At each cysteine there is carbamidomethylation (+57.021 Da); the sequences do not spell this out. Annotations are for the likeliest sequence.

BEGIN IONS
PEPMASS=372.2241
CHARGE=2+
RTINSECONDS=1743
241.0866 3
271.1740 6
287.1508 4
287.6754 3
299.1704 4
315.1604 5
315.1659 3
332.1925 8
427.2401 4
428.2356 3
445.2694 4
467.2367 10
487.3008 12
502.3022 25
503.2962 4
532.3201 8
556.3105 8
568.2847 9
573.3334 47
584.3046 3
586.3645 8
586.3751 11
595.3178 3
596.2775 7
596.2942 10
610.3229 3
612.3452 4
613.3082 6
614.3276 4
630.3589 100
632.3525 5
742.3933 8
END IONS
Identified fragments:
y3+ 332.19
y4+ 445.27
y5+ 502.30
y6+ 573.33
y7+ 630.36
b4+ 299.17
y3-NH3+ 315.17
y6-NH3+ 556.31
a4+ 271.17
Leading candidate: LGAGLQGK [confident]
Modifications: none
Theoretical neutral mass: 742.4337 Da
Error: -0.1 ppm
Intensity explained: 60%
Bond coverage: 5 of 7
Residues the ladder does not order: Q6-K8

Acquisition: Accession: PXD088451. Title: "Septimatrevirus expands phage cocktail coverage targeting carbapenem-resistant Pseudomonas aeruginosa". Digestion protease: trypsin. Instrument for these spectra: timsTOF HT.